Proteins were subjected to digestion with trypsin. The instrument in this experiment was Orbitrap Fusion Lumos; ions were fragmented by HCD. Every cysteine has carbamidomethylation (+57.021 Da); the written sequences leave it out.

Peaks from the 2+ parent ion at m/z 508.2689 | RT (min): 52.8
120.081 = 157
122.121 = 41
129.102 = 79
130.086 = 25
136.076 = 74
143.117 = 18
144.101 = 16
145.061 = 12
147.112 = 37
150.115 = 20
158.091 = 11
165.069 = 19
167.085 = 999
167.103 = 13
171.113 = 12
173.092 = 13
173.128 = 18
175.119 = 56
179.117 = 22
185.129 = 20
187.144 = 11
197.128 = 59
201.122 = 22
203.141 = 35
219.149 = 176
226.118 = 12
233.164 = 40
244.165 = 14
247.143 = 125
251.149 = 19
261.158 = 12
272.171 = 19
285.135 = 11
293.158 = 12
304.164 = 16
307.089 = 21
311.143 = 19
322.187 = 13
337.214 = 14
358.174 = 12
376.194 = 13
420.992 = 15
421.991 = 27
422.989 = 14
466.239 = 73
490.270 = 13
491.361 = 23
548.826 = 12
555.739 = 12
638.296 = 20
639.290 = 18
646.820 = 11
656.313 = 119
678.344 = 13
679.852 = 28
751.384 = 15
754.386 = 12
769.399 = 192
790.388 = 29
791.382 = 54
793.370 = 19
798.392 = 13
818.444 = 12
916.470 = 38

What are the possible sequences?
VFLW(kyn)GSFR (0.90)

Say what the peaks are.
120.081 is imm. F; 158.091 is y1-NH3+; 175.119 is y1+; 219.149 is a2+; 247.143 is b2+; 322.187 is y2+; 376.194 is y6-H2O++; 466.239 is y4+; 638.296 is y5-H2O+; 639.290 is y5-NH3+; 656.313 is y5+; 751.384 is y6-H2O+; 769.399 is y6+; 916.470 is y7+

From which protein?
Regulator of chromosome condensation (RCC1, P18754), residues 140 to 147.

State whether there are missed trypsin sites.
No, none.

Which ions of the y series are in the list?
y1, y2, y4, y5, y6 and y7.

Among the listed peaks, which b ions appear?
b2.